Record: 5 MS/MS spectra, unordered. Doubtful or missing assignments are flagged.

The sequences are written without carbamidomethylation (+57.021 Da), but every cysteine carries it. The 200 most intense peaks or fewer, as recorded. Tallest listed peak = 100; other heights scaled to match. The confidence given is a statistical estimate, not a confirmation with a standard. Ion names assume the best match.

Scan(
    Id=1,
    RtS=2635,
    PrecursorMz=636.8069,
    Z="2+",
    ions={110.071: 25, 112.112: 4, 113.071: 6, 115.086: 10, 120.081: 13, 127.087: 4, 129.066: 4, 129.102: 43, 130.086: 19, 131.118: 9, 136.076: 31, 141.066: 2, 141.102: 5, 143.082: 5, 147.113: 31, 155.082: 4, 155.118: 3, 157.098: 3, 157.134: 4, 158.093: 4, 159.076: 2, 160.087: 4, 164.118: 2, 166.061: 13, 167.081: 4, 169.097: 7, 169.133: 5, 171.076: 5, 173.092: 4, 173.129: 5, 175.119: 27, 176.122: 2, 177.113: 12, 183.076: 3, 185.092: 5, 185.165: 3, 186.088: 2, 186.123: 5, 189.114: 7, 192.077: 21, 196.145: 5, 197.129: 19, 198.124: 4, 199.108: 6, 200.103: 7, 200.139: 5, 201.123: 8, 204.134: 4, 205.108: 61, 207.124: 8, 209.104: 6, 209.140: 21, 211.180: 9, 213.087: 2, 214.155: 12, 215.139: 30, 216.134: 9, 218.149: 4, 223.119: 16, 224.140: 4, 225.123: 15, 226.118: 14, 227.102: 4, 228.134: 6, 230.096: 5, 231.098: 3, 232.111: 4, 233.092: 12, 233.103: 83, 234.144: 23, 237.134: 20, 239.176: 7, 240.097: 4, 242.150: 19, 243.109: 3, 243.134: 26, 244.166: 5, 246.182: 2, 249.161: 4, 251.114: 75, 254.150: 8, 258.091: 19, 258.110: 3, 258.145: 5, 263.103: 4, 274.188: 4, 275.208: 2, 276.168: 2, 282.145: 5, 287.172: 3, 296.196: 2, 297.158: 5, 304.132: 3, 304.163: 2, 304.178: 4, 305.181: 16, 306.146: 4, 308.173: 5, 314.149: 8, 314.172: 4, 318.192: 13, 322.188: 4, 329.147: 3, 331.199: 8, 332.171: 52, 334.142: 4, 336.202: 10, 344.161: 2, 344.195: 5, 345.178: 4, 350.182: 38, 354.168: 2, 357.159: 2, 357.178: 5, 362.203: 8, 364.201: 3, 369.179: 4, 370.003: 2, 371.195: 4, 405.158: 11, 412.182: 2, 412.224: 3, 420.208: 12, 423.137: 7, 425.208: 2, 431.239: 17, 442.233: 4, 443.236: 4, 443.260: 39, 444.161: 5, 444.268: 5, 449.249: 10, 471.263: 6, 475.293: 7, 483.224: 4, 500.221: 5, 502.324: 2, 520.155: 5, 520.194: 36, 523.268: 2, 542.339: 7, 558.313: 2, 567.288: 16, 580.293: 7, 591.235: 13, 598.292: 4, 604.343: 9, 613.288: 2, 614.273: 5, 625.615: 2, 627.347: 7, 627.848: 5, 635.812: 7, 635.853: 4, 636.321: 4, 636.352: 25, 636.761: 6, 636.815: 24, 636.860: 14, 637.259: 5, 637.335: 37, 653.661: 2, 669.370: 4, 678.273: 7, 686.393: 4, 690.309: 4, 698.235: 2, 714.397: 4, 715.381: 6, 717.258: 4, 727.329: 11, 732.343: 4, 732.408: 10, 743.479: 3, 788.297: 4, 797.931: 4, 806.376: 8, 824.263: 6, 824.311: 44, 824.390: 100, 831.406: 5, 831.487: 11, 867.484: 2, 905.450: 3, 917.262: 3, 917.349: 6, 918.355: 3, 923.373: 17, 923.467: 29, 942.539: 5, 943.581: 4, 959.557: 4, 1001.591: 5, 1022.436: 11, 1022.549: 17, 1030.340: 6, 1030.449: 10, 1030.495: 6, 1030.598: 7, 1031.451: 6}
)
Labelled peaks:
y1 +K: 147.113
y2 +S: 234.144
y3 +A: 305.181
y4 +D: 420.208
b2 +(+42.01)-AH: 251.114
b3 +V: 350.182
b4 +V: 449.249
y1-H2O: 129.102
y1-NH3: 130.086
y2-H2O: 216.134
y3-H2O: 287.172
b2-H2O: 233.103
b3-H2O: 332.171
b4-H2O: 431.239
a2: 223.119
a3: 322.188
int VVP: 296.196
int FDA: 334.142
int HVV: 336.202
int VPC: 357.159
int PCF: 405.158
immonium H: 110.071
immonium F: 120.081
Rank 1: (+42.01)-AHVVPCFDASK
Probability correct: 99%
Not ruled out: -
Formula: C56H85N15O17S | Intensity explained: 26% | Species: Homo sapiens | Order not shown by the fragments: A1-H2, P5-F7

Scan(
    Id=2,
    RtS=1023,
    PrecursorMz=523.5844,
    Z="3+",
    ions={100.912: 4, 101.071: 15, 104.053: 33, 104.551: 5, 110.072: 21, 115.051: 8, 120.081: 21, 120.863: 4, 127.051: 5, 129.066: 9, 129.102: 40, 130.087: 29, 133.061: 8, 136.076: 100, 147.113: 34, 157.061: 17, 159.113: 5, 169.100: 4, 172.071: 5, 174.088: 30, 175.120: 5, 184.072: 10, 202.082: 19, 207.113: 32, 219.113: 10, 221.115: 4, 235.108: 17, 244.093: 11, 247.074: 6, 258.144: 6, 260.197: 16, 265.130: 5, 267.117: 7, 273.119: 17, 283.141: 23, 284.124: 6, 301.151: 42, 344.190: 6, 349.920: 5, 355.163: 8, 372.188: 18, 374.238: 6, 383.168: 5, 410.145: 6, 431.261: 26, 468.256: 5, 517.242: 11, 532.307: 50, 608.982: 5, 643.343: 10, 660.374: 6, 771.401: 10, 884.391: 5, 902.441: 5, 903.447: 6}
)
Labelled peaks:
y1 +K: 147.113
y2 +L: 260.197
y3 +N: 374.238
y4 +G: 431.261
y5 +T: 532.307
y6 +Q: 660.374
y8 +DQ: 903.447
b2 +NS: 202.082
b3 +V: 301.151
b4 +A: 372.188
y1-H2O: 129.102
y1-NH3: 130.087
y5-NH3 2+: 258.144
y6-NH3: 643.343
y7-NH3: 771.401
b2-H2O: 184.072
b3-H2O: 283.141
b3-NH3: 284.124
b4-NH3: 355.163
b5-H2O: 517.242
a2: 174.088
a4: 344.190
int GN: 172.071
int AY-CO: 207.113
int AY: 235.108
int DQ: 244.093
int MD: 247.074
int TGN: 273.119
immonium Q: 101.071
immonium M: 104.053
immonium Y: 136.076
Rank 1: NSVAYMDQQTGNLK
Probability correct: 99%
Not ruled out: -
Formula: C65H105N19O24S | Intensity explained: 78% | Species: Homo sapiens | Order not shown by the fragments: N1-S2, Y5-M6, D7-Q8

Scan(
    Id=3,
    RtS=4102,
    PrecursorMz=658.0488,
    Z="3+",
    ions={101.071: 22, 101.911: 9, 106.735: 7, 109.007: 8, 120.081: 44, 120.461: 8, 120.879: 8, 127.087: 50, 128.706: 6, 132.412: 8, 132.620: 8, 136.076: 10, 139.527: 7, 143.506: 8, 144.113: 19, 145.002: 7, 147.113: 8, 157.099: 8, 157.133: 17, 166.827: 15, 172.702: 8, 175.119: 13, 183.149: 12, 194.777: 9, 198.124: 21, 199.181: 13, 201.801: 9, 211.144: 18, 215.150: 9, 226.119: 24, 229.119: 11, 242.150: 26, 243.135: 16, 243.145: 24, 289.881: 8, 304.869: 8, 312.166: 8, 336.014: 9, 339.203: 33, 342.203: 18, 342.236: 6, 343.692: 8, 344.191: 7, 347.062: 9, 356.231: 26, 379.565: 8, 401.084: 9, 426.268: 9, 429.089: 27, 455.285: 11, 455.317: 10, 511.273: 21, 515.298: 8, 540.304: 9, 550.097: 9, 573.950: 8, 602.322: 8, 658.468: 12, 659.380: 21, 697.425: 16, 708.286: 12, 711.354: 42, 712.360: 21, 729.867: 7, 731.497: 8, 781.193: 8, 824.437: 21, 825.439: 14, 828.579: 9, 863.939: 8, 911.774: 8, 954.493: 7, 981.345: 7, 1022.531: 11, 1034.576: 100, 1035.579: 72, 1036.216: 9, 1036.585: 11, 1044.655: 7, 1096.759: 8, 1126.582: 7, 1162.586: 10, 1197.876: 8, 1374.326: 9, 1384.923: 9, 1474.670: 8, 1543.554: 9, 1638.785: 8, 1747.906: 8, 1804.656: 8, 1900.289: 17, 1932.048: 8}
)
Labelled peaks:
y1 +R: 175.119
y4 +HQA: 511.273
y6 +AE: 711.354
y7 +I: 824.437
y9 +PL: 1034.576
b2 +(+43.01)-KA: 243.145
b3 +L: 356.231
b6 +IEV: 697.425
b2-NH3: 226.119
b3-NH3: 339.203
a1: 144.113
a2: 215.150
int IEV: 342.203
int LIEV: 455.285
immonium Q: 101.071
y6 13C: 712.360
y7 13C: 825.439
y9 13C: 1035.579
y9 13C2: 1036.585
Rank 1: (+43.01)-KALIEVLQPLIAEHQAR
Probability correct: 99%
Not ruled out: -
Formula: C88H150N26O25 | Intensity explained: 39% | Species: Homo sapiens | Order not shown by the fragments: K1-A2, I4-V6, L7-Q8, P9-L10, A12-E13, H14-A16

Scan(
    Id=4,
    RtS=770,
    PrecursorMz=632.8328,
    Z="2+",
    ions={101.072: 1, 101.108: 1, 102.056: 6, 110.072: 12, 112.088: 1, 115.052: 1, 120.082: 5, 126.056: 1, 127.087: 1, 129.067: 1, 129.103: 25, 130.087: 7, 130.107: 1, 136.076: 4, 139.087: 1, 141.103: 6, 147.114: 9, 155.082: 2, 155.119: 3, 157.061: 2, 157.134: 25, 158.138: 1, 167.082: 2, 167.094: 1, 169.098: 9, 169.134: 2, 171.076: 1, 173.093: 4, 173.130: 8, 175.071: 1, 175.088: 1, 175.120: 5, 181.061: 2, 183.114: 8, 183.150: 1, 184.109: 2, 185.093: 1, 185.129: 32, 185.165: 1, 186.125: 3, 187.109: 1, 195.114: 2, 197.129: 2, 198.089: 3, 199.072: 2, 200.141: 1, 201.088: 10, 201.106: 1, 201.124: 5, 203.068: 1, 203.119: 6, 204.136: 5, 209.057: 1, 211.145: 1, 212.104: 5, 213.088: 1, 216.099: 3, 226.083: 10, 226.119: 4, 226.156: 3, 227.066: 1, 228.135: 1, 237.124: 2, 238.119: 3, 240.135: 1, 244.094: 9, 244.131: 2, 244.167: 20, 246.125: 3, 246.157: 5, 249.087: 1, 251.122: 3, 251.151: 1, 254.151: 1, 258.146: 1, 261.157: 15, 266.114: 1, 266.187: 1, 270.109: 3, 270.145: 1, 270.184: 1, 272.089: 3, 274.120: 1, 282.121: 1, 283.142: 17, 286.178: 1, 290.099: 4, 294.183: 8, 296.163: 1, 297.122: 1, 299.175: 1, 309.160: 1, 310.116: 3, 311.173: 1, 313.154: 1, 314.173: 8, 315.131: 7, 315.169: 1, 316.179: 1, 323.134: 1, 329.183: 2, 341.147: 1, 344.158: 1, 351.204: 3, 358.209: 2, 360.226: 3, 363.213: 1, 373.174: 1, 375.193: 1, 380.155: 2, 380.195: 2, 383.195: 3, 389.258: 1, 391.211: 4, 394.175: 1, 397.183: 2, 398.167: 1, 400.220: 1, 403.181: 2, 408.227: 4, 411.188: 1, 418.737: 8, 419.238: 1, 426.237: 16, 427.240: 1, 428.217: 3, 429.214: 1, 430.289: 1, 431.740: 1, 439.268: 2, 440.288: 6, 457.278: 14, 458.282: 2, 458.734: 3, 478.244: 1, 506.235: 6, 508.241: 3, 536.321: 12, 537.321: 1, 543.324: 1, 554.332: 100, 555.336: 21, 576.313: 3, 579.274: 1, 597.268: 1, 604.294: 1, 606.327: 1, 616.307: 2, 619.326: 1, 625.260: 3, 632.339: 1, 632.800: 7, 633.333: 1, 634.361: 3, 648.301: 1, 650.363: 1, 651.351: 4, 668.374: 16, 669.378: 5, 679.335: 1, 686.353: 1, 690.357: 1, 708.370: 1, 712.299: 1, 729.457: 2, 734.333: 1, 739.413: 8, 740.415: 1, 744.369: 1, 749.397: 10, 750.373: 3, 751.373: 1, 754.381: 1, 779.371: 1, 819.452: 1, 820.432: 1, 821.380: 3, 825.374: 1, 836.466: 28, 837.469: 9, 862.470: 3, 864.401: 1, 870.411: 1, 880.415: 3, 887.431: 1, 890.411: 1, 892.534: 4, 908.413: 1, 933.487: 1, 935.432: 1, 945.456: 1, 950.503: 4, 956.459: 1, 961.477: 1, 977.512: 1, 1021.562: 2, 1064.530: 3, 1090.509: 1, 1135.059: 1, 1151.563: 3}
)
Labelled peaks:
y1 +K: 147.114
y2 +G: 204.136
y3 +G: 261.157
y4 +V: 360.226
y5 +P: 457.278
y6 +P: 554.332
y7 +N: 668.374
y8 +A: 739.413
y9 +P: 836.466
y9 2+: 418.737
y10 +N: 950.503
b2 +IA: 185.129
b3 +E: 314.173
b4 +N: 428.217
y1-H2O: 129.103
y1-NH3: 130.087
y2-H2O: 186.125
y2-NH3: 187.109
y3-NH3: 244.131
y7-NH3: 651.351
y10-NH3: 933.487
b3-H2O: 296.163
b4-NH3: 411.188
b5-NH3: 508.241
b9-NH3: 887.431
a2: 157.134
a3: 286.178
a4: 400.220
precursor 2+: 632.339
int GG: 115.052
int PA-CO: 141.103
int PA: 169.098
int PV-CO: 169.134
int AE-CO: 173.093
int NP-CO: 184.109
int PP: 195.114
int PV: 197.129
int AE: 201.088
int NP: 212.104
int EN-CO: 216.099
int EN-H2O: 226.083
int EN: 244.094
int PVG: 254.151
int NPA: 283.142
int PPV: 294.183
int AEN-H2O: 297.122
int NPP: 309.160
int PVGG: 311.173
int AEN: 315.131
int ENP-H2O: 323.134
int ENP: 341.147
int PPVG: 351.204
int PANP: 380.195
int NPAN: 397.183
int NPPV: 408.227
int PANPPV: 576.313
immonium K: 101.108
immonium E: 102.056
y1-H2O 13C: 130.107
a2 13C: 158.138
y9 2+ 13C: 419.238
y5 13C: 458.282
y6 13C: 555.336
y7 13C: 669.378
y8 13C: 740.415
y9 13C: 837.469
Rank 1: IAENPANPPVGGK as its M+1 isotope
Probability correct: 45%
Not ruled out: IAEN(+0.98)PANPPVGGK (40%)
A deamidated peptide is hard to tell from a heavier isotope of the unmodified one.

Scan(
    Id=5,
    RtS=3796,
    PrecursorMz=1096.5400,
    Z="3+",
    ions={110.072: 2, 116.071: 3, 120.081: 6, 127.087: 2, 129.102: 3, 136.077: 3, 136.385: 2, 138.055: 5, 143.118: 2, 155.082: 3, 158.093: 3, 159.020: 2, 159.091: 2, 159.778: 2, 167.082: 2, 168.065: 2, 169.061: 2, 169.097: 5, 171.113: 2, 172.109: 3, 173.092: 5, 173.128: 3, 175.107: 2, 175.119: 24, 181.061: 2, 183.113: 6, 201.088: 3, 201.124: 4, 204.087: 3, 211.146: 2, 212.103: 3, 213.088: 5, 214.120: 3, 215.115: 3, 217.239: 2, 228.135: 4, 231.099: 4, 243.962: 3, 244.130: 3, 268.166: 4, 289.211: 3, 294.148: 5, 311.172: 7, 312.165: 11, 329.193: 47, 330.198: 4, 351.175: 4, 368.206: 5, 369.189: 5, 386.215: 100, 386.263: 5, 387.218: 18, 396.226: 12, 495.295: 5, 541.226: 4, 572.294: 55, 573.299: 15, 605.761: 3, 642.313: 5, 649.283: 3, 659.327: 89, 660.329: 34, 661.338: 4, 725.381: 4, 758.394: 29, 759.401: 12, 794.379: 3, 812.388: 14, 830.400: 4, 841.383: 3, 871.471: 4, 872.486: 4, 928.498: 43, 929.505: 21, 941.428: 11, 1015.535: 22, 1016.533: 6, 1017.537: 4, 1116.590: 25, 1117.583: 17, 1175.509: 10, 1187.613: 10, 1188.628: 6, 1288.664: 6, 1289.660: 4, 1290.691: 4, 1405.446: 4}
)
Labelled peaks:
y1 +R: 175.119
y3 +PG: 329.193
y4 +G: 386.215
y5 +W: 572.294
y6 +S: 659.327
y7 +V: 758.394
y9 +GL: 928.498
y10 +S: 1015.535
y11 +T: 1116.590
y12 +A: 1187.613
y13 +T: 1288.664
b2 +TA: 173.092
b3 +A: 244.130
b12: 1175.509
y1-NH3: 158.093
y2-NH3: 215.115
y3-NH3: 312.165
y4-H2O: 368.206
y4-NH3: 369.189
b2-H2O: 155.082
b6-H2O: 541.226
b10-H2O: 941.428
int AV-CO: 143.118
int PA: 169.097
int AV: 171.113
int VT-CO: 173.128
int VT-H2O: 183.113
int AE: 201.088
int VT: 201.124
int GPG: 212.103
int TE-H2O: 213.088
int VQ: 228.135
int TE: 231.099
int PAV: 268.166
int PAVQ: 396.226
int PAVQV: 495.295
immonium W: 159.091
y3 13C: 330.198
y4 13C: 387.218
y5 13C: 573.299
y6 13C: 660.329
y6 13C2: 661.338
y7 13C: 759.401
y9 13C: 929.505
y10 13C: 1016.533
y10 13C2: 1017.537
y11 13C: 1117.583
y13 13C: 1289.660
Rank 1: TAAEGEGTLESEPAVQVTEVTATSGLVSWGPGR as its M+1 isotope
Probability correct: 85%
Not ruled out: -
Formula: C140H224N38O53 | Intensity explained: 83% | Species: Homo sapiens | Order not shown by the fragments: T1-A2, E4-E12, P13-V20, G25-L26, P31-G32

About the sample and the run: Species sampled: Homo sapiens. Enzymatic digestion was performed using trypsin. Spectra were acquired by HCD fragmentation.